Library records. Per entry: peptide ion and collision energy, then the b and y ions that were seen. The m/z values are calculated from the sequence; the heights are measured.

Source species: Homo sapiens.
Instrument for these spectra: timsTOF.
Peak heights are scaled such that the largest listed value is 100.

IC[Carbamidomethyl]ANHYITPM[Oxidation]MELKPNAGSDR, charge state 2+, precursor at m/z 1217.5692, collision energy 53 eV
434.1994	79% (y4);
596.2609	38% (b5);
716.3322	11% (y7);
759.3243	73% (b6);
872.4083	55% (b7);
957.5112	100% (y9);
973.4560	89% (b8);
1217.5442	94% (b10);
1217.5942	88% (y11)

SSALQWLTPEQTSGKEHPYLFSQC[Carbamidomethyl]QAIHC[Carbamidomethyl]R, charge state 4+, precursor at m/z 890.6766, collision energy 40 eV
246.1084	100% (b3);
359.1925	33% (b4);
472.2085	20% (y3);
487.2511	73% (b5);
585.2926	29% (y4);
653.7926	48% (y10++);
656.3297	7% (y5);
673.3304	69% (b6);
784.3882	41% (y6);
786.4145	75% (b7);
840.3927	83% (y13++);
887.4622	47% (b8);
908.9221	99% (y14++);
973.4434	90% (y15++);
1072.4775	39% (y8);
1109.5177	38% (y18++);
1159.5095	25% (y9);
1160.0415	45% (y19++);
1337.1185	46% (y22++);
1387.6423	88% (y23++);
1388.6554	91% (b24++);
1444.1843	31% (y24++)

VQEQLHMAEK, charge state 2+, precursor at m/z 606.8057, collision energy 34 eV
347.1925	42% (y3);
357.1768	41% (b3);
478.2330	100% (y4);
615.2919	80% (y5);
728.3760	73% (y6);
735.3784	31% (b6);
856.4346	43% (y7);
866.4189	56% (b7);
985.4772	66% (y8);
1113.5358	46% (y9)

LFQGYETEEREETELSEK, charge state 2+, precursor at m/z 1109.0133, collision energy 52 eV
276.1554	47% (y2);
363.1874	79% (y3);
476.2715	100% (y4);
605.3141	79% (y5);
738.3457	63% (b6)

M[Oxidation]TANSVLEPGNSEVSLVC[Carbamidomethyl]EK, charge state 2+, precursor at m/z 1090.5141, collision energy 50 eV
434.1704	37% (b4);
436.1860	20% (y3);
521.2025	39% (b5);
535.2545	100% (y4);
620.2708	20% (b6);
648.3385	33% (y5);
733.3549	54% (b7);
735.3705	25% (y6);
834.4390	67% (y7);
862.3975	50% (b8);
959.4503	12% (b9);
963.4816	15% (y8);
1221.5780	12% (y11);
1318.6307	30% (y12);
1447.6733	23% (y13)